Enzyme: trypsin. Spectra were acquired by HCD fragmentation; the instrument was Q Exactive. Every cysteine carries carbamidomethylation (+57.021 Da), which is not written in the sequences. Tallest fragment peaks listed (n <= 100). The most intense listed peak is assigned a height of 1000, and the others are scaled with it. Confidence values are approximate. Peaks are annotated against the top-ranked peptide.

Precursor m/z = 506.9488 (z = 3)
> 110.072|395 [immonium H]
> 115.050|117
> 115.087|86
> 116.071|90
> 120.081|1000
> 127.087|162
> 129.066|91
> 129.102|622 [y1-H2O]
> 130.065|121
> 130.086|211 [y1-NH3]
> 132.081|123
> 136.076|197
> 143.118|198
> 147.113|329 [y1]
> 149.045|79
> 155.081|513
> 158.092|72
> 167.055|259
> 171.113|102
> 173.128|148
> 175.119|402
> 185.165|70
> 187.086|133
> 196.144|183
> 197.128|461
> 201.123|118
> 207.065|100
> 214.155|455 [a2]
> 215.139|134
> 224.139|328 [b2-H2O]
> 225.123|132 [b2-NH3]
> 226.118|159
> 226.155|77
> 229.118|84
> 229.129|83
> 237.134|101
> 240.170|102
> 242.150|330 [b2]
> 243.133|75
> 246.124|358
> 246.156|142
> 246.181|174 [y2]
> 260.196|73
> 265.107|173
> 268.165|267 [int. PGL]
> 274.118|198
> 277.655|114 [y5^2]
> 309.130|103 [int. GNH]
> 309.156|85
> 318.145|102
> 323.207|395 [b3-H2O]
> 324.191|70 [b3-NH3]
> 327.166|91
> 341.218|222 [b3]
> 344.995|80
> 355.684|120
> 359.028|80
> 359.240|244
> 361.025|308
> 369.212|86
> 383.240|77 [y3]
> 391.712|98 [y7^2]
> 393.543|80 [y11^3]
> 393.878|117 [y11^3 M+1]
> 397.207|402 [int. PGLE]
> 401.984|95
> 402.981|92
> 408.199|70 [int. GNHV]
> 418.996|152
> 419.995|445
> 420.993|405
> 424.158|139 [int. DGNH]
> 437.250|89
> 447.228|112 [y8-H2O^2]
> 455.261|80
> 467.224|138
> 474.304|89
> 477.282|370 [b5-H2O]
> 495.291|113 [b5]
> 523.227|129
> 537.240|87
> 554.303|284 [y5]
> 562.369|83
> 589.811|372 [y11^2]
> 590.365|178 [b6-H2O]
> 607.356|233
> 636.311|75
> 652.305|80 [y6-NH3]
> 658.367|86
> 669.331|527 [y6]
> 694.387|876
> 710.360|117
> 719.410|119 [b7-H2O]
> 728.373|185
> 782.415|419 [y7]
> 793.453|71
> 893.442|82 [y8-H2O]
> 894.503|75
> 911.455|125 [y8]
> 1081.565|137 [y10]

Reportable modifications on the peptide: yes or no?
Negative.

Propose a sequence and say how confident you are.
QLVPGLELDGNHVK 99%